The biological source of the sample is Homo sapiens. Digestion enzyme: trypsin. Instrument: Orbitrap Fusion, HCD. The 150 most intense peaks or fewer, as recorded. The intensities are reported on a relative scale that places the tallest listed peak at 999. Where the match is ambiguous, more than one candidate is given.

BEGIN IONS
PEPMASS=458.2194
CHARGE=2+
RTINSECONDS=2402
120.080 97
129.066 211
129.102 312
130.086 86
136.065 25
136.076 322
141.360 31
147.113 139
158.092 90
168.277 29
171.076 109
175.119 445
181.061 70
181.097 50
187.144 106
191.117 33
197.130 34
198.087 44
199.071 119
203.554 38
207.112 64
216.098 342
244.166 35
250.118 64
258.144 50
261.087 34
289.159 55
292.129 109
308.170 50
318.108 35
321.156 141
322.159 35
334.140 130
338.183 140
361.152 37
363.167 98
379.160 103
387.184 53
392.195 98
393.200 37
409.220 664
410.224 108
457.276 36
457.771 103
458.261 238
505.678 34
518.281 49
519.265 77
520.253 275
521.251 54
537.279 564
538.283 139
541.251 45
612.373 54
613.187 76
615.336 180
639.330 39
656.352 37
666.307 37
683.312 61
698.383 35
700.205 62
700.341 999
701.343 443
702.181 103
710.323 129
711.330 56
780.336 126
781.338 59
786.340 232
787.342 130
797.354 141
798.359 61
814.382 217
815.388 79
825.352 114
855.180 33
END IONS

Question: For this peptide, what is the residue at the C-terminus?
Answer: It is arginine (R).

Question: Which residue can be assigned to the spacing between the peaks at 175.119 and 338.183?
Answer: The step is 163.064; tyrosine (Y) has residue mass 163.063 and matches it.

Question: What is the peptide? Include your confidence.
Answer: TNYQAYR
Assignment confidence: 99%

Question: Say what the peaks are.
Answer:
ion	m/z
y5	700.341
y3	409.220
y4	537.279
y1	175.119
y5 iso1	701.343
b2	216.098
imm Y	136.076
y4-NH3	520.253
y6	814.382
y6-NH3	797.354
y2-NH3	321.156
y2	338.183
y4 iso1	538.283
b2-NH3	199.071
internal YQ	292.129
y3 iso1	410.224
b3	379.160
internal YQA	363.167
y3-NH3	392.195
y1-NH3	158.092
y6 iso1	815.388
y4-H2O	519.265
y6-NH3 iso1	798.359
y5-NH3	683.312
b2-H2O	198.087
b3-H2O	361.152
y3-NH3 iso1	393.200
y2-NH3 iso1	322.159